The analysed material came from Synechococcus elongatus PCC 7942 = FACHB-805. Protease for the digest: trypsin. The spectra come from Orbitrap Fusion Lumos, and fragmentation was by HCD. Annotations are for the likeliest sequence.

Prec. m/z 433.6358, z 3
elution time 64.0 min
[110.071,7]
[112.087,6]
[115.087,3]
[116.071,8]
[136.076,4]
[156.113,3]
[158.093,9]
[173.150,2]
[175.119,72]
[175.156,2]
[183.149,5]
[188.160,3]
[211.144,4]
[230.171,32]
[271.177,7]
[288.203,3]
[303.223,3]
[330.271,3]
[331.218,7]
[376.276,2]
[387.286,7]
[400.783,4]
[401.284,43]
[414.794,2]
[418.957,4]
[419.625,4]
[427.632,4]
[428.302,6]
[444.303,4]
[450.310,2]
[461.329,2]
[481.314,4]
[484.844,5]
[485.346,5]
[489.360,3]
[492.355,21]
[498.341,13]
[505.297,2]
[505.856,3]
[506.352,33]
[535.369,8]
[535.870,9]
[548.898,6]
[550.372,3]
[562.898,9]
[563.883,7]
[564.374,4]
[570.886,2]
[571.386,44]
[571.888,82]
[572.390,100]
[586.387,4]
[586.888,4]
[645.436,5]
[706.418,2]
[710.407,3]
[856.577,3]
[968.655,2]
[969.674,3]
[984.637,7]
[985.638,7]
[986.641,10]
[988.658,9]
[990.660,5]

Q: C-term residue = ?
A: Arginine [R].

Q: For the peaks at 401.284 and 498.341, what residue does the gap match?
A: The two peaks differ by 97.057; this matches proline (P), residue mass 97.053.

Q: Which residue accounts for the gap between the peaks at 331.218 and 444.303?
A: It works out to 113.085, which fits leucine or isoleucine (L/I) (residue mass 113.084).

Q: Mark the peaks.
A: 175.119 = y1, 401.284 = y3, 506.352 = b5(2+), 230.171 = tag ion, 498.341 = y4, 158.093 = y1-NH3, 562.898 = b6(2+), 331.218 = b1, 271.177 = y2-NH3, 428.302 = y5(2+), 112.087 = imm(R-NH3), 485.346 = y6(2+) M+1, 484.844 = y6(2+), 481.314 = y4-NH3, 444.303 = b2, 427.632 = precursor-H2O(3+), 303.223 = a1, 288.203 = y2

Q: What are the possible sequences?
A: [TMT6plex]-TLK[TMT6plex]PILR - firm

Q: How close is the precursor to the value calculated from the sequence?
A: By calculation the m/z is 433.6357, which means an error of +0.3 ppm.